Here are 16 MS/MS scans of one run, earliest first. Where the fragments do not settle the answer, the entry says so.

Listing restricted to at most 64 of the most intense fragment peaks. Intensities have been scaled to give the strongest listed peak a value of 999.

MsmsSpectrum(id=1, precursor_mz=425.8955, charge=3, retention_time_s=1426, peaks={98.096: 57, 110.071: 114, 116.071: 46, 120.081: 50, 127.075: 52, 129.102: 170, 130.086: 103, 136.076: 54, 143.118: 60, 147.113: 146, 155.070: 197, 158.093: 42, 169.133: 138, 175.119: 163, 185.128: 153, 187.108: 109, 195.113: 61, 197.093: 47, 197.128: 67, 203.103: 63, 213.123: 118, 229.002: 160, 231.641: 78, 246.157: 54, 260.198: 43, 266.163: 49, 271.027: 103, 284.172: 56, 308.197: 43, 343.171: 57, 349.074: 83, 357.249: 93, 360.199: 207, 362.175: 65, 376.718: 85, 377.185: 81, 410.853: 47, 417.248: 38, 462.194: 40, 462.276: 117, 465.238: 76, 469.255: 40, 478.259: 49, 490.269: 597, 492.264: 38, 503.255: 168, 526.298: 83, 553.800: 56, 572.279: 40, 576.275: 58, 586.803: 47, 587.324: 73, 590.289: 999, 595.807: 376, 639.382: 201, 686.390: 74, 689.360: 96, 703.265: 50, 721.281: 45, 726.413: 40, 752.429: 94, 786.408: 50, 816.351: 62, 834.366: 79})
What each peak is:
y1	175.12
y2	246.16
y3	360.20
y4	503.26
y5	590.29
y6	689.36
y7	786.41
b3	377.19
b4	490.27
b5	587.32
b6	686.39
y1-NH3	158.09
y3-NH3	343.17
y5-H2O	572.28
b2-NH3	213.12
a4	462.28
internal PV-CO	169.13
internal VS	187.11
internal PV	197.13
internal TM[Oxidation]I	362.18
Top hit: KTM[Oxidation]IPVSE[Methyl]NAR (90%)
Elemental formula: C53H94N16O18S
Intensity explained: 47%
From protein: Mitotic chromosome and X-chromosome-associated protein mix-1 (mix-1, Q09591)
Location: 580-590
Organism: Caenorhabditis elegans
Precursor neutral mass: 1274.665 Da

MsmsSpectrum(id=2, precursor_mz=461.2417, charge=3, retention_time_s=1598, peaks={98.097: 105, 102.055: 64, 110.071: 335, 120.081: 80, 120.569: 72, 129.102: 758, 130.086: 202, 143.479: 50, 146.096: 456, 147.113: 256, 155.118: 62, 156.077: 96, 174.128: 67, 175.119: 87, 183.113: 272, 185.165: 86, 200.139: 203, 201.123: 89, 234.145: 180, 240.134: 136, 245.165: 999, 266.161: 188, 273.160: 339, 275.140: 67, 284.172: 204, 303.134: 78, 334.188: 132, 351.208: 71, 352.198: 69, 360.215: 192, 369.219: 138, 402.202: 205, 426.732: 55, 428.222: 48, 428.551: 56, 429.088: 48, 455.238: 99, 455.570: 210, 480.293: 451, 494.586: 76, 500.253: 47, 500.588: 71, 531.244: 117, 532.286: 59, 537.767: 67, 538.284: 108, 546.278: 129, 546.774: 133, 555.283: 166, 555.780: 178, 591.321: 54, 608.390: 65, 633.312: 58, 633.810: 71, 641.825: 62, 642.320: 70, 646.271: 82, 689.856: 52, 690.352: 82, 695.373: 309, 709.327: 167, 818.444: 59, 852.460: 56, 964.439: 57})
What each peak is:
y1	147.11
y2	284.17
y4	480.29
y5	608.39
y6^2	369.22
y9^2	555.28
b2	273.16
b3	402.20
b4	531.24
y1-H2O	129.10
y1-NH3	130.09
y2-H2O	266.16
y6-H2O^2	360.22
y9-H2O^2	546.28
y9-NH3^2	546.77
a1	98.10
a2	245.17
parent-H2O^3	455.24
parent-NH3^3	455.57
internal PVH	334.19
imm. E	102.06
imm. H	110.07
imm. F	120.08
y9^2+i	555.78
Top hit: [Delta:H(2)C(2)]-VFEENEKPVHK (80%)
Precursor neutral mass: 1380.703 Da

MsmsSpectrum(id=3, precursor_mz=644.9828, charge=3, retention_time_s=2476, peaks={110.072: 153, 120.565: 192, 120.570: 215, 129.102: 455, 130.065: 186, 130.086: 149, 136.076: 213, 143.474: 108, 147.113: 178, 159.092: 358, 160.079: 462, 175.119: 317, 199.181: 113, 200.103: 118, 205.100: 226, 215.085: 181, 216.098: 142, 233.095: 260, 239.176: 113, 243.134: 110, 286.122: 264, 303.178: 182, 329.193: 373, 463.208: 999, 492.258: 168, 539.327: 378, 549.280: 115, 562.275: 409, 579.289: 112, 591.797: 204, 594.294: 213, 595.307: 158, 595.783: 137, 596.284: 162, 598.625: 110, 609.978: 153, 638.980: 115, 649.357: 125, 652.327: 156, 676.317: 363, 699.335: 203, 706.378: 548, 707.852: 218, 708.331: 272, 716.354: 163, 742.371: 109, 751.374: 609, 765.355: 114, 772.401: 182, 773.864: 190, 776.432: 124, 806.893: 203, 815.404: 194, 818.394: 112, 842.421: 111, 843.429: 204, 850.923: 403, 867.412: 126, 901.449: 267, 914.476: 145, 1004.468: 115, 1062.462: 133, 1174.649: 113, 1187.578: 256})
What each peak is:
y1	147.11
y5	706.38
y6	843.43
y7	914.48
y9	1187.58
y9^2	594.29
y11^2	707.85
y12^2	751.37
y13^2	815.40
y14^2	850.92
y15^2	901.45
b2	233.10
y1-H2O	129.10
y1-NH3	130.09
y11-NH3^2	699.34
y12-H2O^2	742.37
y13-NH3^2	806.89
y14-NH3^2	842.42
b2-H2O	215.09
b3-H2O	286.12
a2	205.10
parent-H2O^3	638.98
internal AQ	200.10
internal QS	216.10
imm. H	110.07
imm. Y	136.08
imm. W	159.09
Top hit: MTAQSQVSWAHPE[Carbamidomethyl]YIK (40%); MTAQSQVSWAH[Carbamidomethyl]PEYIK (30%)
The site of the modification is ambiguous.
Precursor neutral mass: 1931.927 Da

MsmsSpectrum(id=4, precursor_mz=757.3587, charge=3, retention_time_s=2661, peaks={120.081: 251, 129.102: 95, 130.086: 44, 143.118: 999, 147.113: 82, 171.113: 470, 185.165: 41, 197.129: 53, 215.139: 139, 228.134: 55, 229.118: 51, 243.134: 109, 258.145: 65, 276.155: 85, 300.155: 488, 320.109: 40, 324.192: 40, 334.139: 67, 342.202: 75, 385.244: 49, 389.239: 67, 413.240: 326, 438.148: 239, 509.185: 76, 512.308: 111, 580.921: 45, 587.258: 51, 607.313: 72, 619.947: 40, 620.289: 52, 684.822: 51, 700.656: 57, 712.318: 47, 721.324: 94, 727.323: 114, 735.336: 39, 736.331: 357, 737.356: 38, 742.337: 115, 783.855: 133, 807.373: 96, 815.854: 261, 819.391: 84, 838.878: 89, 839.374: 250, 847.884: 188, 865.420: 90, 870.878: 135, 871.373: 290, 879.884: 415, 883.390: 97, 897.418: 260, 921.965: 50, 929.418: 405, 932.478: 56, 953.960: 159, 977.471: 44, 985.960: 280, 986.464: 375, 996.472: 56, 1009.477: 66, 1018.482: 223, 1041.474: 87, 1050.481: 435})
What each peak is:
y1	147.11
y2	276.16
y3	389.24
y7	883.39
y8	996.47
y11^2	684.82
y12^2	742.34
y13^2	815.85
y14^2	879.88
y15^2	929.42
y16^2	985.96
y17^2	1050.48
y17^3	700.66
b2	171.11
b3	300.16
b4	413.24
b5	512.31
y1-H2O	129.10
y1-NH3	130.09
y2-H2O	258.15
y13-CH4SO^2	783.86
y14-CH4SO^2	847.88
y14-H2O^2	870.88
y14-NH3^2	871.37
y15-CH4SO^2	897.42
y16-CH4SO^2	953.96
y17-CH4SO^2	1018.48
y17-H2O^2	1041.47
a2	143.12
a4	385.24
internal EL-CO	215.14
internal VQ	228.13
internal VE	229.12
internal EL	243.13
internal VEL-H2O	324.19
internal VEL	342.20
y16^2+i	986.46
Top hit: AVELVQM[Oxidation]DEDKLM[Dioxidation]EAMIEK (65%); AVELVQM[Oxidation]DEDKLMEAM[Dioxidation]IEK (20%)
The site of the modification is ambiguous.
From protein: Zinc finger protein sdc-3 (sdc-3, P34706)
Location: 2035-2053
Organism: Caenorhabditis elegans
Precursor neutral mass: 2269.054 Da

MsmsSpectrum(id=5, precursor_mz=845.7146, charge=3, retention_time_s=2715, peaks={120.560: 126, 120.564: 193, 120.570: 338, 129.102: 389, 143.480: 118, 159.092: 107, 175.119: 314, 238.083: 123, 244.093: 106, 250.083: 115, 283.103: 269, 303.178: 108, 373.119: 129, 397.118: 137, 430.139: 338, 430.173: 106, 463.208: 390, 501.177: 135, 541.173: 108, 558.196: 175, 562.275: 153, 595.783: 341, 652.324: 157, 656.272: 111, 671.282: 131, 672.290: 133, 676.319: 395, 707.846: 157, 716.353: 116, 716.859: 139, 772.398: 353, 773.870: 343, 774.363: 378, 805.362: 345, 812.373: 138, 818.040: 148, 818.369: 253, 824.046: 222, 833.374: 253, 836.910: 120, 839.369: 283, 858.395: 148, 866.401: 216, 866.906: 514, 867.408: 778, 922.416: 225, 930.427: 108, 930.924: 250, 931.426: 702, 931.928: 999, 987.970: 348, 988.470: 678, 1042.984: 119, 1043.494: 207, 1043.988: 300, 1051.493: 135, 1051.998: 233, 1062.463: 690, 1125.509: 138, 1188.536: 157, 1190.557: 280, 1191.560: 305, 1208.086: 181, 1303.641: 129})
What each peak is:
y1	175.12
y2	303.18
y3	463.21
y4	562.28
y5	676.32
y6	805.36
y8	1062.46
y9	1190.56
y9^2	595.78
y10	1303.64
y10^2	652.32
y11^2	716.35
y12^2	773.87
y13^2	866.91
y14^2	931.43
y15^2	987.97
y16^2	1052.00
y17^2	1125.51
y11-NH3^2	707.85
y13-NH3^2	858.40
y14-H2O^2	922.42
y16-H2O^2	1042.98
y16-NH3^2	1043.49
internal DQ	244.09
internal WDQ	430.17
imm. W	159.09
y11^2+i	716.86
y13^2+i	867.41
y14^2+i	931.93
y15^2+i	988.47
y16-NH3^2+i	1043.99
y9+i	1191.56
Top hit: [Carbamyl]-QNM[Oxidation]QLEWDQLKEQENVC[Carbamidomethyl]QR (75%)
Precursor neutral mass: 2534.122 Da

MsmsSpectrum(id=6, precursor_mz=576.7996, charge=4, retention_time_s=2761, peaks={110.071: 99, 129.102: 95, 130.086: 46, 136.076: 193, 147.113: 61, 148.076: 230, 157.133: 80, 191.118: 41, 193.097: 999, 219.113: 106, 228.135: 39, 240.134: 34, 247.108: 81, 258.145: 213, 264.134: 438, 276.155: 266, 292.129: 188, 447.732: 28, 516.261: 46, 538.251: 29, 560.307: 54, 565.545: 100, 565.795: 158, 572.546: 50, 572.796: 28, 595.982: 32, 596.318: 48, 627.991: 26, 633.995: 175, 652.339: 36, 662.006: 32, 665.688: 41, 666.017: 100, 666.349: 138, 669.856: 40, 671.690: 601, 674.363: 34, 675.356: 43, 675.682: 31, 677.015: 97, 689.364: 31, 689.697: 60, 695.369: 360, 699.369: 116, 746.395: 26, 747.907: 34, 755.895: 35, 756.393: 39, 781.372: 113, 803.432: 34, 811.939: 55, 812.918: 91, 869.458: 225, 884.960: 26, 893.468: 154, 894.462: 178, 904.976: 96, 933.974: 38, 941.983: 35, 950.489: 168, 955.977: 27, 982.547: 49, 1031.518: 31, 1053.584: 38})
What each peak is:
y1	147.11
y2	276.16
y4	538.25
y5	666.35
y6	781.37
y7	894.46
y7^2	447.73
y8	1031.52
y8^2	516.26
y11^2	669.86
y12^2	747.91
y13^2	811.94
y14^2	893.47
y14^3	595.98
y15^2	950.49
y15^3	634.00
y16^3	671.69
y17^3	695.37
b2	292.13
b16^3	677.02
y1-H2O	129.10
y1-NH3	130.09
y2-H2O	258.15
y14-NH3^2	884.96
y15-NH3^2	941.98
a1	193.10
a2	264.13
parent-NH3^4	572.55
internal LN	228.14
imm. H	110.07
imm. Y	136.08
parent-NH3^4+i	572.80
y14^3+i	596.32
Top hit: [Carbamidomethyl]-YALNYQRPPLHIDKFDEK (80%)
Precursor neutral mass: 2303.169 Da

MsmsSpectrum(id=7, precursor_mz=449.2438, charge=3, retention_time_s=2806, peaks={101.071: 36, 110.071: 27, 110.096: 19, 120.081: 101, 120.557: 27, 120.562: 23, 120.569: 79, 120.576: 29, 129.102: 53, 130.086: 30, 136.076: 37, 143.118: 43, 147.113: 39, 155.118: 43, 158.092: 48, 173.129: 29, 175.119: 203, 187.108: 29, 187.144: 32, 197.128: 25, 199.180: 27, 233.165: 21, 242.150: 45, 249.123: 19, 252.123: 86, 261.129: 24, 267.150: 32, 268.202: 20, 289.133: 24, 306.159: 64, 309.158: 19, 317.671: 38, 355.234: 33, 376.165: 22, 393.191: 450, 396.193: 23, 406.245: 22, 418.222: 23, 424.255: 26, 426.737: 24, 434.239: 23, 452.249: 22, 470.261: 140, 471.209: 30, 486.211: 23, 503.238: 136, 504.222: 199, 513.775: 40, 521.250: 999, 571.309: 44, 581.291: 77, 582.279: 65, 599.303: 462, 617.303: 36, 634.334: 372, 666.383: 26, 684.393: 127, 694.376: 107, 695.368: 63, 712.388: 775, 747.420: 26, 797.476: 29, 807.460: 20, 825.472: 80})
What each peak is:
y1	175.12
y2	306.16
y3	393.19
y4	521.25
y4^2	261.13
y5	634.33
y5^2	317.67
y6	747.42
b1	155.12
b2	268.20
b3	355.23
b4	470.26
b5	599.30
b6	712.39
b7	825.47
y1-NH3	158.09
y2-NH3	289.13
y3-NH3	376.17
y4-H2O	503.24
y4-NH3	504.22
y4-H2O^2	252.12
y5-NH3	617.30
y5-NH3^2	309.16
b4-H2O	452.25
b5-H2O	581.29
b5-NH3	582.28
b6-H2O	694.38
b7-H2O	807.46
a5	571.31
a6	684.39
a7	797.48
internal LQ	242.15
imm. Q	101.07
Top hit: [Delta:H(2)C(2)]-KLSDELLQSMR (90%)
Intensity explained: 82%
From protein: Chromosome condensation protein dpy-27 (dpy-27, P48996)
Location: 493-503
Organism: Caenorhabditis elegans
Precursor neutral mass: 1344.710 Da

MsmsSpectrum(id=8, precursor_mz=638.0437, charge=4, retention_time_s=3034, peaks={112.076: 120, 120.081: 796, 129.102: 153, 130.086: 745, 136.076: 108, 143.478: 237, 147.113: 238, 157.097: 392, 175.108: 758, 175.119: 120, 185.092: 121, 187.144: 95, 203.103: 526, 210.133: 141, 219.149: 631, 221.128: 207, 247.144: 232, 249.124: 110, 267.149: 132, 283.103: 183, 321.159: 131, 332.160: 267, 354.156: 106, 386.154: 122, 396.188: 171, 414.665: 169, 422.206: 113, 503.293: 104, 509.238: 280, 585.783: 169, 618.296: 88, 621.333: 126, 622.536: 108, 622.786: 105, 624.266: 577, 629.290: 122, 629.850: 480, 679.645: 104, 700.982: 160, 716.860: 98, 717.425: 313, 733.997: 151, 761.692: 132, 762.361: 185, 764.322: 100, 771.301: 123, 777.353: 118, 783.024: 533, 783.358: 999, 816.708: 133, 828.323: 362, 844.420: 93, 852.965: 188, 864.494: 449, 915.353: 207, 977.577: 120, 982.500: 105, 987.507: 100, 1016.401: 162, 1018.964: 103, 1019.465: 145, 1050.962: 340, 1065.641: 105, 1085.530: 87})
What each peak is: none
Top hit: unknown
Precursor neutral mass: 2548.146 Da

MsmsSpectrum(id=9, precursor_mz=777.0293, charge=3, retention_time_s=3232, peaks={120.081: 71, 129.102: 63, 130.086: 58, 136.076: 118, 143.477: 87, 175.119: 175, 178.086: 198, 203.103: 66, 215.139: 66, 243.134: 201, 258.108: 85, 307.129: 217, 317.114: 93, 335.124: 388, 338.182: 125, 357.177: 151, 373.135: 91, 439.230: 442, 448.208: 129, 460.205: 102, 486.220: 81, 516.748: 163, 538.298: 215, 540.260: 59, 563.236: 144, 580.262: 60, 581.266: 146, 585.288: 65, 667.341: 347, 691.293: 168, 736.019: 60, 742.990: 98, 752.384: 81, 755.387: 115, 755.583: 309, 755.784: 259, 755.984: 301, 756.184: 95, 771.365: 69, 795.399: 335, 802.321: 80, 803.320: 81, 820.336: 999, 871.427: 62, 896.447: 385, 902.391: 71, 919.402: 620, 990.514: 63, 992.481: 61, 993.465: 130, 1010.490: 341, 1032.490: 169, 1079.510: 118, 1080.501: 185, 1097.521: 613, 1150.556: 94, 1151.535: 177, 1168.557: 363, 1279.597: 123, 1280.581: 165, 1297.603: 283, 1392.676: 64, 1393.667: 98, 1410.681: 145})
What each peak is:
y1	175.12
y2	338.18
y3	439.23
y4	538.30
y5	667.34
y6	795.40
y7	896.45
y8	1010.49
y9	1097.52
y10	1168.56
y11	1297.60
y12	1410.68
y13^2	755.39
b2	335.12
b3	448.21
b4	563.24
b5	691.29
b6	820.34
b7	919.40
b8	1032.49
y8-H2O	992.48
y8-NH3	993.47
y9-H2O	1079.51
y9-NH3	1080.50
y9-H2O^2	540.26
y10-H2O	1150.56
y10-NH3	1151.54
y11-H2O	1279.60
y11-NH3	1280.58
y12-H2O	1392.68
y12-NH3	1393.67
b2-H2O	317.11
b6-H2O	802.32
a1	178.09
a2	307.13
internal EL-CO	215.14
internal EL	243.13
internal QE	258.11
internal LDQ	357.18
internal DQE	373.14
internal ELDQ	486.22
imm. Y	136.08
b6-H2O+i	803.32
Top hit: [Acetyl]-YELDQEVIEASNTQEVTYR (60%)
Precursor neutral mass: 2328.066 Da

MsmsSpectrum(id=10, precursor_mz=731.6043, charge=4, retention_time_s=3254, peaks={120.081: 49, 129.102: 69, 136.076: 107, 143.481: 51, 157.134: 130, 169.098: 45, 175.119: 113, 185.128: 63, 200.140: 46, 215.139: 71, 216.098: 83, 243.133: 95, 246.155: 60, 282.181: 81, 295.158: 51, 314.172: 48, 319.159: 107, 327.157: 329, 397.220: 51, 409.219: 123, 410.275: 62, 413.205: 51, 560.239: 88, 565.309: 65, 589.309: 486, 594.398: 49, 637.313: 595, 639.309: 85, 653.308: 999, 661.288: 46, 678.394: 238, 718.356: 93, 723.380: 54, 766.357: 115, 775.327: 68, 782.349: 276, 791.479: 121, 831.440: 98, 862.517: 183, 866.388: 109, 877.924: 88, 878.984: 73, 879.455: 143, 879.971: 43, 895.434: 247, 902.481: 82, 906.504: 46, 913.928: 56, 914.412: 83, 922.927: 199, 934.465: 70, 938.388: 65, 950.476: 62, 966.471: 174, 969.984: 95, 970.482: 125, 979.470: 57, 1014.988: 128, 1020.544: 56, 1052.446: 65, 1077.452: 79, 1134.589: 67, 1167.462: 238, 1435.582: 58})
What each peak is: none
Top hit: no reliable match
Precursor neutral mass: 2922.388 Da

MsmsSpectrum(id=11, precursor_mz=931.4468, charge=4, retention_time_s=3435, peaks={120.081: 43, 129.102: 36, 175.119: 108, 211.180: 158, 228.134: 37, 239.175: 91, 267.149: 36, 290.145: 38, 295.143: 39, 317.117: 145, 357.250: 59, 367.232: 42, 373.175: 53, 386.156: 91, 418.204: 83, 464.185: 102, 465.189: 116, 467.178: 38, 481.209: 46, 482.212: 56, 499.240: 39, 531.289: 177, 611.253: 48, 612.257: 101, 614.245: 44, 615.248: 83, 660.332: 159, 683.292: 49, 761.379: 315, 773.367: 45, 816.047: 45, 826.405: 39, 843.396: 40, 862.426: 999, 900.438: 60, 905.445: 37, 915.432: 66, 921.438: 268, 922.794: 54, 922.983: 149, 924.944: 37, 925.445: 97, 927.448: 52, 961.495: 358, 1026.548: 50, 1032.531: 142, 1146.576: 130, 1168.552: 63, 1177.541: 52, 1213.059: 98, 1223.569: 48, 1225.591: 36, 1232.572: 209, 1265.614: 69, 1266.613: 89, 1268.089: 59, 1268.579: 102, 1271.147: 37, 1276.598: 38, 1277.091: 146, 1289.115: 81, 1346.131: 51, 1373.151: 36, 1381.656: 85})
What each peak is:
y1	175.12
y2	290.15
y3	418.20
y4	531.29
y5	660.33
y6	761.38
y7	862.43
y8	961.50
y9	1032.53
y10	1146.58
b16^2	924.94
b21^2	1232.57
b22^2	1289.12
b23^2	1346.13
b24^2	1381.66
b24^3	921.44
b21-H2O^2	1223.57
b24-NH3^2	1373.15
internal NI	228.13
Top hit: VDELK[Carboxymethyl]GTLQTM[Oxidation]MAENIRDNTELNAVTTELQDR (15%); VDELK[Carboxymethyl]GTLQTMM[Oxidation]AENIRDNTELNAVTTELQDR (15%)
The site of the modification is ambiguous.
Precursor neutral mass: 3721.758 Da

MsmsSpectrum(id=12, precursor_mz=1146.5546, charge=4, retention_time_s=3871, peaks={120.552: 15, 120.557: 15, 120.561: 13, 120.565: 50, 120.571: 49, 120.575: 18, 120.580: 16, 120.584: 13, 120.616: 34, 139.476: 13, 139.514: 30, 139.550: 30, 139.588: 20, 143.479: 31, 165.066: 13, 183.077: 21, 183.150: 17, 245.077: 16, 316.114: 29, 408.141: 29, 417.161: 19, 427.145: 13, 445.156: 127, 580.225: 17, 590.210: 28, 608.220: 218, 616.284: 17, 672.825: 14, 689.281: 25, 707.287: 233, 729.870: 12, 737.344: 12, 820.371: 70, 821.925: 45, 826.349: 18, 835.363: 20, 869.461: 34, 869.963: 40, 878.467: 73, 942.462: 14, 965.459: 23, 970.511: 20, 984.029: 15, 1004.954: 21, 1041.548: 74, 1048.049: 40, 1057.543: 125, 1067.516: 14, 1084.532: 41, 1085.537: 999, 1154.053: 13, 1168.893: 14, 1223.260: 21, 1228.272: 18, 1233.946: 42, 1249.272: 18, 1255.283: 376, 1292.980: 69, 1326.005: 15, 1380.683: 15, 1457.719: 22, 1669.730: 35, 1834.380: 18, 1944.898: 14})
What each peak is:
y9	1067.52
y14	1669.73
y14^2	835.36
y17^2	1004.95
y20^2	1154.05
y33^3	1255.28
y34^3	1292.98
y35^3	1326.01
b3	316.11
b4	445.16
b5	608.22
b6	707.29
b7	820.37
b29^3	1085.54
b33^3	1249.27
y14-H2O^2	826.35
y17-CH4SO	1944.90
b2-H2O	183.08
b4-H2O	427.15
b5-H2O	590.21
b6-H2O	689.28
a4	417.16
a5	580.23
internal DE	245.08
internal DEY	408.14
Top hit: [Acetyl]-ASDEYVLPPLEANDLDEHLIGKLPIEPNEM[Oxidation]DQTLANMFDK (30%)
Precursor neutral mass: 4582.189 Da

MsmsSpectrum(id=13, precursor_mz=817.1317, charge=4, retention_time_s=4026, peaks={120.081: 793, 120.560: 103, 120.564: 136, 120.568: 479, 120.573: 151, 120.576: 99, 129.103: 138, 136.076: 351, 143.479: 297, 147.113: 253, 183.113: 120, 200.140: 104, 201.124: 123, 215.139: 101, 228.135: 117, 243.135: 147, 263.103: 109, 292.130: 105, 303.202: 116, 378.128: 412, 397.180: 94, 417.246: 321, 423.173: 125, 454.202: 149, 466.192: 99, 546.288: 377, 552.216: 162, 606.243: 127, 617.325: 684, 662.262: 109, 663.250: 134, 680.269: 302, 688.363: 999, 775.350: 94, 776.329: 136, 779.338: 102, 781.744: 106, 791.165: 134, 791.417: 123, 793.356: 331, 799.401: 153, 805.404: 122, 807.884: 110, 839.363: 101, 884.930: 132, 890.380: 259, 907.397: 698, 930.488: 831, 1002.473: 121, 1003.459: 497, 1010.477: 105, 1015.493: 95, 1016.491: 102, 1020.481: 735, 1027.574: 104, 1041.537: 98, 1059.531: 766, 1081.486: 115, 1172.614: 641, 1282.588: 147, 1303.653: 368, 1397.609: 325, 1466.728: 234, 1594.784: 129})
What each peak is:
y1	147.11
y3	303.20
y4	417.25
y5	546.29
y6	617.33
y7	688.36
y9	930.49
y10	1059.53
y11	1172.61
y12	1303.65
y13	1466.73
y15	1594.78
y17^2	884.93
b2	292.13
b3	423.17
b4	552.22
b5	680.27
b6	793.36
b7	907.40
b8	1020.48
b10	1282.59
b11	1397.61
y1-H2O	129.10
y8-H2O	799.40
b5-H2O	662.26
b5-NH3	663.25
b6-H2O	775.35
b6-NH3	776.33
b7-NH3	890.38
b8-H2O	1002.47
b8-NH3	1003.46
internal LN-CO	200.14
internal LE-CO	215.14
internal LN	228.14
internal LE	243.14
internal FD	263.10
internal FDD	378.13
imm. F	120.08
imm. Y	136.08
Top hit: QYMEQLNIFDDVSSGAYMLELEAAENGVK at M+1 (99%)
Elemental formula: C142H218N34O50S2
Intensity explained: 79%
From protein: Chromosome condensation protein dpy-27 (dpy-27, P48996)
Location: 35-63
Organism: Caenorhabditis elegans
Precursor neutral mass: 3264.498 Da (M+1 peak)

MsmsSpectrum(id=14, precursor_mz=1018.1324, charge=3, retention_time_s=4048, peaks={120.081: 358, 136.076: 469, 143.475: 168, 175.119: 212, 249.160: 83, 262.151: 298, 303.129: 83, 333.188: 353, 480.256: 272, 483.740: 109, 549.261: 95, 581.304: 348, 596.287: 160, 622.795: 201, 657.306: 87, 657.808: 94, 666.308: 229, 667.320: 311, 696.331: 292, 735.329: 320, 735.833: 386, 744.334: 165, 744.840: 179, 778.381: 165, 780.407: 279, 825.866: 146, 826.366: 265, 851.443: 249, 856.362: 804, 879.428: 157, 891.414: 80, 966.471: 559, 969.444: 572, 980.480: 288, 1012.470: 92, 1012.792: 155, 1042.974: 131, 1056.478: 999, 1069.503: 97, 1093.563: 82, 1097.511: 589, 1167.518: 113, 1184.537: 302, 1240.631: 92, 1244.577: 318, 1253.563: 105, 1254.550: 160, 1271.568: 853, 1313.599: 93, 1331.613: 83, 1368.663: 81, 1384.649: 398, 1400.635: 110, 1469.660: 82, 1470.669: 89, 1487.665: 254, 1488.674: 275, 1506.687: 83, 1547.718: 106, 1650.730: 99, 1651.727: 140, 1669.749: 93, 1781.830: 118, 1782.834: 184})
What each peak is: none
Top hit: unidentified
Precursor neutral mass: 3051.375 Da

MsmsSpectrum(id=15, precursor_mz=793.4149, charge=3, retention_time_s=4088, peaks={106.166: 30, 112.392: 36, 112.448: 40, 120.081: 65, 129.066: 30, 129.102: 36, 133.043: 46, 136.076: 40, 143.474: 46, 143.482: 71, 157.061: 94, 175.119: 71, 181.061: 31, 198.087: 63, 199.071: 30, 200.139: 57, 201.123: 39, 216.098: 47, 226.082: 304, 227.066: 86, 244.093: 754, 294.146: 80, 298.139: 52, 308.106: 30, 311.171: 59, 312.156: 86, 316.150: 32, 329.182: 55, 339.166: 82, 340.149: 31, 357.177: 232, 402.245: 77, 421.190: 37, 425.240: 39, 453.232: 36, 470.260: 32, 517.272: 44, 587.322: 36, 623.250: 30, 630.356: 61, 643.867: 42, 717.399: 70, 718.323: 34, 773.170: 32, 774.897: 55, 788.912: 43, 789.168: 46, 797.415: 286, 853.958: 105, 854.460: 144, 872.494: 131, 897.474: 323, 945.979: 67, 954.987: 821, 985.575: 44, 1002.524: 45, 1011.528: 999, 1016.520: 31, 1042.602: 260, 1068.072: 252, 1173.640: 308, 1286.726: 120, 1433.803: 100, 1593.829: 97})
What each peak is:
y1	175.12
y3	402.25
y4	517.27
y5	630.36
y7	872.49
y8	985.58
y9	1042.60
y10	1173.64
y10^2	587.32
y11	1286.73
y11^2	643.87
y12	1433.80
y12^2	717.40
y13	1593.83
y13^2	797.42
y14^2	853.96
y15^2	897.47
y16^2	954.99
y17^2	1011.53
y18^2	1068.07
b2	244.09
b3	357.18
b4	470.26
y16-H2O^2	945.98
y17-H2O^2	1002.52
b2-H2O	226.08
b2-NH3	227.07
b3-H2O	339.17
b3-NH3	340.15
b4-NH3	453.23
a2	216.10
a3	329.18
internal SI	201.12
internal LDS-H2O	298.14
internal C[Carbamidomethyl]F	308.11
internal LDS	316.15
internal IC[Carbamidomethyl]F	421.19
imm. F	120.08
imm. C(cam)	133.04
y14^2+i	854.46
Top hit: [Acetyl]-SNILDSIC[Carbamidomethyl]FIMGINKLDNIR (65%)
Precursor neutral mass: 2377.223 Da

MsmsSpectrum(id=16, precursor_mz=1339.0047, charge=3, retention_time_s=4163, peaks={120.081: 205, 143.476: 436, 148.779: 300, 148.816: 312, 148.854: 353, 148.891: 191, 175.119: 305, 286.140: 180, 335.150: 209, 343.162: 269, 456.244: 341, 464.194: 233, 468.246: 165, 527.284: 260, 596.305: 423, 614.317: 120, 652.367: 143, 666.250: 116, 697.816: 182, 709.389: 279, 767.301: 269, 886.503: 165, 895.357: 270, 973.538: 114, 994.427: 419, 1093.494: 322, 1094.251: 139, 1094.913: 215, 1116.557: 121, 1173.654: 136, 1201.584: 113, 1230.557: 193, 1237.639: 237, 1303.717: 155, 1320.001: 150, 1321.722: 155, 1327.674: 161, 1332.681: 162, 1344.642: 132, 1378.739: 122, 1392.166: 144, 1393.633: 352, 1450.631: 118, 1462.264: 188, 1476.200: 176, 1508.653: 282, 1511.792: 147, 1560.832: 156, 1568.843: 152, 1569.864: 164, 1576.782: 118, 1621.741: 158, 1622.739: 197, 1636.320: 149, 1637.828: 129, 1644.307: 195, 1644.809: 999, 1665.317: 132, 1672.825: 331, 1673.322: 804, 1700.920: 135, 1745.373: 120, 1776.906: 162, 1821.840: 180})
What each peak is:
y1	175.12
y2	335.15
y3	464.19
y5	666.25
y6	767.30
y7	895.36
y8	994.43
y9	1093.49
y10	1230.56
y11	1393.63
y12	1508.65
y13	1621.74
y28^2	1673.32
b3	286.14
b16	1700.92
b28^2	1560.83
b7-H2O	652.37
imm. F	120.08
y13+i	1622.74
Top hit: LGDLASIPIK[Carboxymethyl]FDTAISTVFFAQLDYHVVQTSDEC[Carbamidomethyl]R (30%)
Precursor neutral mass: 4013.992 Da

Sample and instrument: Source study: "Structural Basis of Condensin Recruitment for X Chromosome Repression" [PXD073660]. Sample source (organism): Caenorhabditis elegans. Conditions of this sample: treatment: BS3 cross-linking; dose: 0.5 mM BS3; extract: in-gel trypsin digest of cross-linked bands. Digestion: trypsin. The instrument was Orbitrap Ascend.